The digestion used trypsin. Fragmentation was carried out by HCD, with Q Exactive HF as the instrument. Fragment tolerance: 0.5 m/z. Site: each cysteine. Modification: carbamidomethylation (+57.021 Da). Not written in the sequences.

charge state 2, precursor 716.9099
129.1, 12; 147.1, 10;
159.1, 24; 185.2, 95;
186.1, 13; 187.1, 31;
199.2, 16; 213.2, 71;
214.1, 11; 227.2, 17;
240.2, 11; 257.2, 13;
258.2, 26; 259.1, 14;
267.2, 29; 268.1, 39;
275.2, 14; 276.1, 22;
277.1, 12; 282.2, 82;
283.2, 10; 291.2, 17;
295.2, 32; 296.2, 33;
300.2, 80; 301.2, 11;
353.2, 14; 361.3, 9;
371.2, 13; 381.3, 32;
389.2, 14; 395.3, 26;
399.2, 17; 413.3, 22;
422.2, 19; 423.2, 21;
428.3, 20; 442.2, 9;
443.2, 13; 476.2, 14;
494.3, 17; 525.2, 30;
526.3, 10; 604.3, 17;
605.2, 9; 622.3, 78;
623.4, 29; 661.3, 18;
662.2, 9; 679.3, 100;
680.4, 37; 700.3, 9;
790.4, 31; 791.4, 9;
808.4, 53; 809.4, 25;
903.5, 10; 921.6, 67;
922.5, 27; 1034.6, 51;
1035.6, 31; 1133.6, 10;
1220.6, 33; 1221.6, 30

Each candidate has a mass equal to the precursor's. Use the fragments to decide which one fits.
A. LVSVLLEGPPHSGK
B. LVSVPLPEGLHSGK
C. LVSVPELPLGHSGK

A, i.e. LVSVLLEGPPHSGK.

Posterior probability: 0.99
Peak identities: 129.1 -> y_1-H2O, 147.1 -> y_1, 185.2 -> a_2, 187.1 -> y_2-NH3, 213.2 -> b_2, 282.2 -> b_3-H2O, 291.2 -> y_3, 300.2 -> b_3, 371.2 -> a_4, 381.3 -> b_4-H2O, 399.2 -> b_4, 428.3 -> y_4, 494.3 -> b_5-H2O, 525.2 -> y_5, 526.3 -> y_5 iso1, 604.3 -> y_6-H2O, 622.3 -> y_6, 623.4 -> y_6 iso1, 661.3 -> y_7-H2O, 662.2 -> y_7-H2O iso1, 679.3 -> y_7, 680.4 -> y_7 iso1, 808.4 -> y_8, 809.4 -> y_8 iso1, 903.5 -> y_9-H2O, 921.6 -> y_9, 922.5 -> y_9 iso1, 1034.6 -> y_10, 1035.6 -> y_10 iso1, 1133.6 -> y_11, 1220.6 -> y_12, 1221.6 -> y_12 iso1